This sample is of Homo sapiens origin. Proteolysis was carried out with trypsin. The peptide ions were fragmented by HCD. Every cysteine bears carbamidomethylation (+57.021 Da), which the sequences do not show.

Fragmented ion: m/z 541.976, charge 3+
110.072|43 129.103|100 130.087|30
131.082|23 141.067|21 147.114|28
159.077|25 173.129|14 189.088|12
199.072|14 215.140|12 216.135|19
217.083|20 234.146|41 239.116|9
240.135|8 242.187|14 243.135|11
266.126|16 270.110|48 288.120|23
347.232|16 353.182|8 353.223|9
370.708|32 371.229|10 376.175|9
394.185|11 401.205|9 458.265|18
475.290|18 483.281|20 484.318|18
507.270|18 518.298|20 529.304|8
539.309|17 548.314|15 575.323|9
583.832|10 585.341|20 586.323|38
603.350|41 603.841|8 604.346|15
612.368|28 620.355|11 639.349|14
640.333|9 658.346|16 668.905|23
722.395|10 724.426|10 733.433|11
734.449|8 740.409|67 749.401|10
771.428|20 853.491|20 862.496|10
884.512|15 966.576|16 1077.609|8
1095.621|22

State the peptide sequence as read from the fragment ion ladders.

Converting the precursor at m/z 541.976 (3+) to neutral mass gives 1622.906 Da.

We read the y series from the C-terminus, starting from water plus a proton (19.018):
y1 147.114: +128.096 = K
y2 234.146: +87.032 = S
y3 347.232: +113.086 = L/I
y4 475.290: +128.058 = Q
y5 603.350: +128.060 = Q
y6 740.409: +137.059 = H
y7 853.491: +113.082 = L/I
y8 966.576: +113.085 = L/I
y9 1095.621: +129.045 = a mass that would fit E
From the end of the y ladder to the whole peptide (MH+): 528.29 = a gap, not read here

In the b series, reading runs from the N-terminus and begins at a proton (1.007):
b2 159.077: +158.070 = tentatively A + S, or G + T, order unknown
b3 288.120: +129.043 = E
b4 401.205: +113.085 = L/I
b5 529.304: +128.099 = K
b6 658.346: +129.042 = a mass that would fit E
b7 771.428: +113.082 = L/I
b8 884.512: +113.084 = L/I

Combined: <158.070>ELK<129.042>LLHQQLSK. These steps give only the mass of each gap. L = Leu or Ile.

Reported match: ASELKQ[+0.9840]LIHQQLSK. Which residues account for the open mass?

The gap of 158.070 is AS, calculated 158.069.
The gap of 129.042 is Q[+0.9840], calculated 129.043.
Total: 1622.899 Da calculated, 1622.906 Da from the precursor.

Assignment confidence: confident, 99%
Marked peaks: 147.11 [y1 +K]; 234.15 [y2 +S]; 347.23 [y3 +L]; 475.29 [y4 +Q]; 603.35 [y5 +Q]; 740.41 [y6 +H]; 370.71 [y6 2+]; 853.49 [y7 +I]; 966.58 [y8 +L]; 1095.62 [y9 +Q[+0.9840]]; 548.31 [y9 2+]; 612.37 [y10 2+ +K]; 668.91 [y11 2+ +L]; 733.43 [y12 2+ +E]; 518.30 [y13 3+ +S]; 159.08 [b2 +AS]; 288.12 [b3 +E]; 401.21 [b4 +L]; 529.30 [b5 +K]; 658.35 [b6 +Q[+0.9840]]; 771.43 [b7 +L]; 884.51 [b8 +I]; 575.32 [b10 2+ +HQ]; 639.35 [b11 2+ +Q]; 129.10 [y1-H2O]; 130.09 [y1-NH3]; 216.14 [y2-H2O]; 458.27 [y4-NH3]; 585.34 [y5-H2O]; 586.32 [y5-NH3]; 722.40 [y6-H2O]; 1077.61 [y9-H2O]; 539.31 [y9-H2O 2+]; 724.43 [y12-H2O 2+]; 141.07 [b2-H2O]; 270.11 [b3-H2O]; 640.33 [b6-H2O]; 131.08 [a2]; 189.09 [internal SE-CO]; 199.07 [internal SE-H2O]; 215.14 [internal EL-CO]; 217.08 [internal SE]; 242.19 [internal LK]; 243.14 [internal EL]; 266.13 [internal HQ]; 371.23 [internal ELK]; 394.19 [internal HQQ]; 484.32 [internal LKQ[+0.9840]L]; 507.27 [internal IHQQ]; 110.07 [imm(H)]